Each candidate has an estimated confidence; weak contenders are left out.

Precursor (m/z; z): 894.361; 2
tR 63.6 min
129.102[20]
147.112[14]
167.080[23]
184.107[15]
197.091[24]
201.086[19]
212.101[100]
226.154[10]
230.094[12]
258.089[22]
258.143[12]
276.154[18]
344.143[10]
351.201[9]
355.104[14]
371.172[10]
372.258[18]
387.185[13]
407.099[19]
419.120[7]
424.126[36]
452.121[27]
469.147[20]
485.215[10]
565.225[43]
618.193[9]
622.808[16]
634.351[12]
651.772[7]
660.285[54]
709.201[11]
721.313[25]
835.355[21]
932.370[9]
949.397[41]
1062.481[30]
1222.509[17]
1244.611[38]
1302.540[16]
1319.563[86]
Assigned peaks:
  147.112 y(1)
  276.154 y(2)
  565.225 y(4)
  721.313 y(6)
  835.355 y(7)
  949.397 y(8)
  1062.481 y(9)
  1222.509 y(10)
  1319.563 y(11)
  660.285 y(11)++
  355.104 b(3)
  469.147 b(4)
  129.102 y(1)-H2O
  258.143 y(2)-H2O
  387.185 y(3)-H2O
  932.370 y(8)-NH3
  1302.540 y(11)-NH3
  651.772 y(11)-NH3++
  452.121 b(4)-NH3
  709.201 b(6)-NH3
  184.107 internal PN-CO
  212.101 internal PN
  230.094 internal PC[+57.0215]-CO
  258.089 internal PC[+57.0215]
  371.172 internal PC[+57.0215]L
  419.120 internal C[+57.0215]EE
  485.215 internal NPC[+57.0215]L
Likeliest peptide: C[+57.0215]N[-17.0265]PNPC[+57.0215]LNNGVC[+57.0215]EEK (about even); C[+57.0215]NPN[-17.0265]PC[+57.0215]LNNGVC[+57.0215]EEK (less likely)

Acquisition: The sample is from Sparus aurata. Recorded for this sample: material: skin mucus; treatment: hypoxia. Proteins were subjected to digestion with trypsin. The mass spectrometer was Q Exactive.